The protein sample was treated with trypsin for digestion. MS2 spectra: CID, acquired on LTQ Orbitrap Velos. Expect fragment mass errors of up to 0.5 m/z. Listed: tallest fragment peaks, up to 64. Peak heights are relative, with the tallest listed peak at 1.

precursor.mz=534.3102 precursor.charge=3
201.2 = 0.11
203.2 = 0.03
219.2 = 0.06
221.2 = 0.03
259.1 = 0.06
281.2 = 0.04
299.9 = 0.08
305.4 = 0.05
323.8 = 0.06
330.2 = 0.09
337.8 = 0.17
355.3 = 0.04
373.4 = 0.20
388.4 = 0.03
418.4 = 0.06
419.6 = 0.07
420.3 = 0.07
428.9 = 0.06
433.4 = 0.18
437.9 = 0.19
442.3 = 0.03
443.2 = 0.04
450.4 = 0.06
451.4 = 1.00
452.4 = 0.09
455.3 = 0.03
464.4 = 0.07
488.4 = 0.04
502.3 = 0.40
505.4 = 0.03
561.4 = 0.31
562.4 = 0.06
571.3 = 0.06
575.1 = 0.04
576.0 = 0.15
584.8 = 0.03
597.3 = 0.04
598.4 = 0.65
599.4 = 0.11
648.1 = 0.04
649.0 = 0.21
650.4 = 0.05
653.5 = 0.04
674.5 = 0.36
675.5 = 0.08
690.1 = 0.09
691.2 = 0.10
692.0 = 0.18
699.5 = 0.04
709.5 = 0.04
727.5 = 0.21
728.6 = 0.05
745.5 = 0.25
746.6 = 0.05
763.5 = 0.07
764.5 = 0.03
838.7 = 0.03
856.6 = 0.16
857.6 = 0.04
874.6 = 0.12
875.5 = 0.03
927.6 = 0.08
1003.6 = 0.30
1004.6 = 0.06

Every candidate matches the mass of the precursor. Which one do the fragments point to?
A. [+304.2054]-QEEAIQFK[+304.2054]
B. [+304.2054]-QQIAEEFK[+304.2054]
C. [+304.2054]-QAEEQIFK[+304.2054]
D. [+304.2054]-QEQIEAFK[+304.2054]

[+304.2054]-QQIAEEFK[+304.2054], labeled B.

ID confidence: 99%
Ion assignments:
y1 +K[+304.2054] 451.4
y2 +F 598.4
y2^2 299.9
y3 +E 727.5
y4 +E 856.6
y5 +A 927.6
y5^2 464.4
b1 +[+304.2054]-Q 433.4
b2 +Q 561.4
b3 +I 674.5
b3^2 337.8
b4 +A 745.5
b4^2 373.4
b5 +E 874.6
b5^2 437.9
b6 +E 1003.6
b6^2 502.3
y3-H2O 709.5
b7^2 or y7-H2O^2 576.0
y1 M+1 452.4
b2 M+1 562.4
y2 M+1 599.4
b3 M+1 675.5
y3 M+1 728.6
b4 M+1 746.6
b5 M+1 875.5
b6 M+1 1004.6